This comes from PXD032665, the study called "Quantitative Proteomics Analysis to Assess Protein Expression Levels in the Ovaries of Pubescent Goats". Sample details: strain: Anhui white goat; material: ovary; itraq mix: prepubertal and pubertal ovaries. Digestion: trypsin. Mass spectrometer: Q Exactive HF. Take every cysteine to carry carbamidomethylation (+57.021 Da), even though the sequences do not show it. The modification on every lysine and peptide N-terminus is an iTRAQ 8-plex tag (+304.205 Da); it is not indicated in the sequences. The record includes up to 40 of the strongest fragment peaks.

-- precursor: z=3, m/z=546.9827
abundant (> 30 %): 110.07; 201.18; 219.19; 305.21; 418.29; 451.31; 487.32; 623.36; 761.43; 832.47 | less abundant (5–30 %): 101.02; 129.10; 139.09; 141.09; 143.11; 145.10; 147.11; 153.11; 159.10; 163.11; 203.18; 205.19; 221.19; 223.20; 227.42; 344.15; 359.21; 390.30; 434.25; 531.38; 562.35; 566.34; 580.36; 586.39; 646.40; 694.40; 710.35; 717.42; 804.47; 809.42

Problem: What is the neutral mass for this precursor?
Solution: 1637.926 Da, obtained as 3 × (m/z − 1.00728).

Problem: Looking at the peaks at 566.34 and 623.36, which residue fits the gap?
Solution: Measured gap 57.02 versus residue mass 57.02: a match to glycine (G).

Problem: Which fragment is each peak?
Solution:
  451.31 y1 +K
  566.34 y2 +D
  623.36 y3 +G
  694.40 y4 +A
  418.29 b1 +L
  531.38 b2 +L
  646.40 b3 +D
  761.43 b4 +D
  832.47 b5 +A
  390.30 a1
  804.47 a5
  305.21 cleaved tag

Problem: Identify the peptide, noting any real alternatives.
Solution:
1. LLDDAIAGDK: 0.90